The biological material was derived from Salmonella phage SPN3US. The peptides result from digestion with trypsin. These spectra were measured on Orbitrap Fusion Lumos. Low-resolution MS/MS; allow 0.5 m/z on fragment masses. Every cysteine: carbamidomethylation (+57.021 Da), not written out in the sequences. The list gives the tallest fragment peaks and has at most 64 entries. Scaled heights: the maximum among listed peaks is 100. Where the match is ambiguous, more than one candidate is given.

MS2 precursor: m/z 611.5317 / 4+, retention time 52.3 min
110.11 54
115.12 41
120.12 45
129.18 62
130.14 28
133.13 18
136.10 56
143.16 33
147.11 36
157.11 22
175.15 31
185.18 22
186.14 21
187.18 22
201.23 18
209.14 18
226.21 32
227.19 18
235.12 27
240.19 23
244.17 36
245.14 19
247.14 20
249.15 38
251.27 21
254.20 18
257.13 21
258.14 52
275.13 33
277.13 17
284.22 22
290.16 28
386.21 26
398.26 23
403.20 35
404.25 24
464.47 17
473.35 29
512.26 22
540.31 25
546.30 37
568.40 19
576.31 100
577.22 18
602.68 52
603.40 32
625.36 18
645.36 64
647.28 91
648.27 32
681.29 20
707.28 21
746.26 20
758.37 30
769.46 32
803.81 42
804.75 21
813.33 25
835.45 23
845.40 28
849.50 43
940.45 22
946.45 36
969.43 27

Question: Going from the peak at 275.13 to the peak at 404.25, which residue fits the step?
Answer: Observed 129.12, residue mass 129.04, matched to glutamate (E).

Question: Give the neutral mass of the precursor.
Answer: 2442.098 Da; that is (m/z − 1.00728) times 4.

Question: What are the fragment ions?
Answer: y(1) = 147.11 | y(2) = 275.13 | y(3) = 404.25 | y(5) = 576.31 | y(6) = 647.28 | y(7) = 746.26 | b(2) = 143.16 | b(3) = 290.16 | b(4) = 403.20 | b(5) = 540.31 | b(8) = 813.33 | b(14)++ = 769.46 | b(15)++ = 849.50 | y(2)-H2O = 257.13 | a(2) = 115.12 | a(5) = 512.26 | y(3)-H2O or b(4)-NH3 = 386.21 | Imm-H = 110.11 | Imm-F = 120.12 | y(5) isotope = 577.22 | y(6) isotope = 648.27

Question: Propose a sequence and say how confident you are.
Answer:
* AAFLHASDIM[+15.9949]PHTECVAGDEQK [0.99]

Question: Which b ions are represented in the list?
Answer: b2, b3, b4, b5, b8, b14 and b15.

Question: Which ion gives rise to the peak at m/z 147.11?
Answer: m/z 147.11 is due to y(1), that is, the last residue (K), charge 1+.